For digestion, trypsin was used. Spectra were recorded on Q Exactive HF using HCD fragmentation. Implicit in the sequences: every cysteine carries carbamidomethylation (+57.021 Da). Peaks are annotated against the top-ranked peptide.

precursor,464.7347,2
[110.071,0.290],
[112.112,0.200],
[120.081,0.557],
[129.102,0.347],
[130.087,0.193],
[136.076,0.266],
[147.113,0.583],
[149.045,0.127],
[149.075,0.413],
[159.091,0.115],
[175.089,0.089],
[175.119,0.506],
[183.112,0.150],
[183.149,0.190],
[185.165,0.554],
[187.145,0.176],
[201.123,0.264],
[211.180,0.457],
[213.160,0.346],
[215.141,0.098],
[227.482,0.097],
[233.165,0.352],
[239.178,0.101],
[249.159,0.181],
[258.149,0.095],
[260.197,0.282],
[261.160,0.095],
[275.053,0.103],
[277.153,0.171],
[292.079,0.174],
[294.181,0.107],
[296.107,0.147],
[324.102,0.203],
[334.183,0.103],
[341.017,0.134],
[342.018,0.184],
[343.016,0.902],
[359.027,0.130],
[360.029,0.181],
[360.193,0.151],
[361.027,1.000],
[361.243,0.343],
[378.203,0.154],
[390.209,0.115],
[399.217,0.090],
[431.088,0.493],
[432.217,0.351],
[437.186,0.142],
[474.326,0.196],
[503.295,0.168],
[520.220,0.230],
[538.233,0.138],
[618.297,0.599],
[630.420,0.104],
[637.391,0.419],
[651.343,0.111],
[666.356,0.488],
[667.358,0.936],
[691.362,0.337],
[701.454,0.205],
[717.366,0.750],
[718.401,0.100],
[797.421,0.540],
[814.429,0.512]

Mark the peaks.
129.10 = y1-H2O | 130.09 = y1-NH3 | 136.08 = imm Y | 147.11 = y1 | 260.20 = y2 | 292.08 = b2 | 361.24 = y3 | 390.21 = y6-H2O^2+ | 399.22 = y6^2+ | 474.33 = y4 | 637.39 = y5 | 797.42 = y6

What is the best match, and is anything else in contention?
MCYLTIK
Confidence: secure

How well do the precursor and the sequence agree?
The theoretical value, m/z 464.7352, yields a relative error of -1.0 ppm.